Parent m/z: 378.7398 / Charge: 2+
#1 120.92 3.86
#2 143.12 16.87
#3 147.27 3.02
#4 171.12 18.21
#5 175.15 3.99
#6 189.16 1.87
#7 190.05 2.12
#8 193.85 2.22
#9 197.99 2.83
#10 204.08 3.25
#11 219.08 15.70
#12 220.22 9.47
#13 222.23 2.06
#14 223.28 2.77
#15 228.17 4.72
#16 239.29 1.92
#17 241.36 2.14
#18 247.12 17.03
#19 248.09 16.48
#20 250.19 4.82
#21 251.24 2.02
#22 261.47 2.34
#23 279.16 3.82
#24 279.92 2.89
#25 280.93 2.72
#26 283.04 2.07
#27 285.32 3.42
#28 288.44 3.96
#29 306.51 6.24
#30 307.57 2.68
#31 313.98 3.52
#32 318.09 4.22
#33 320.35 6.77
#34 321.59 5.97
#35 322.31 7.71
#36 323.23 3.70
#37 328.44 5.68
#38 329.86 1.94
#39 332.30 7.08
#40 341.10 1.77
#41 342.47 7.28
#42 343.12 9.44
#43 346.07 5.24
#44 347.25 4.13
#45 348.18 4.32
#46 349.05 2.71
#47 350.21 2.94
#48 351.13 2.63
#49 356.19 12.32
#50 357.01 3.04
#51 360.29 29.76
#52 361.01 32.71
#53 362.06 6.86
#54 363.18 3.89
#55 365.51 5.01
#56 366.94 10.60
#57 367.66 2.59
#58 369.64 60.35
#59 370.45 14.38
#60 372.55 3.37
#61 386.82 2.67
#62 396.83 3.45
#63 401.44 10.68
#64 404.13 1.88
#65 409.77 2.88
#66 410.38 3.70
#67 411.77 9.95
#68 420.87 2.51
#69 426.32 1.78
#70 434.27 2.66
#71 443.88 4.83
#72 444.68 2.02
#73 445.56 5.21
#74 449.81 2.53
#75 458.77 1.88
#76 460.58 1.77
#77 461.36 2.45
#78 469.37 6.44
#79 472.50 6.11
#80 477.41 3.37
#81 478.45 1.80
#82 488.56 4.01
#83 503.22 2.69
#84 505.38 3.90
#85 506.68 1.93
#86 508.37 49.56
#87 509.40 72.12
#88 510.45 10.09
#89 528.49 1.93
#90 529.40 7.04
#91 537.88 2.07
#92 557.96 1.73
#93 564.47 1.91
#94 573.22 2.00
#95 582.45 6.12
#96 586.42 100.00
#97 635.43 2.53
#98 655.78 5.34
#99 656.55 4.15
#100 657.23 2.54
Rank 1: GLGGALLR
Estimated confidence: probable, 95%
Other possibilities: none close
Chemical formula: C33H61N11O9
Theoretical neutral mass: 755.4654 Da
Mass error: -0.4 ppm
Explained intensity: 31%
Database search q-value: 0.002
From protein: Ribose-5-phosphate isomerase A (rpiA, R9T971)
Residues: 95-102
Measured neutral mass: 755.465 Da
Annotation: y6 = 586.42, p-18^2 = 369.64, b2 = 171.12, a2 = 143.12, b5 = 356.19, y3 = 401.44, y5 = 529.40, b6 = 469.37, b7 = 582.45, b3 = 228.17, y1 = 175.15, b5 13C = 357.01

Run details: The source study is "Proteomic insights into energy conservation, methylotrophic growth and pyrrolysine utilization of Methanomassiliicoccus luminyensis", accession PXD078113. Sample organism: Methanomassiliicoccus luminyensis B10. Experimental condition: strain: B10 (DSM 25720); material: cell pellet; medium: Mpt1 medium with 16.7 mM trimethylamine; setting: anoxic batch culture, H2/CO2 80:20, 37 °C, dark; time: early exponential growth phase; extract: whole-cell protein, SDS-PAGE in-gel digest. Enzyme: trypsin. These are CID spectra acquired on LTQ Orbitrap. MS2 resolution: low (0.5 m/z tolerance).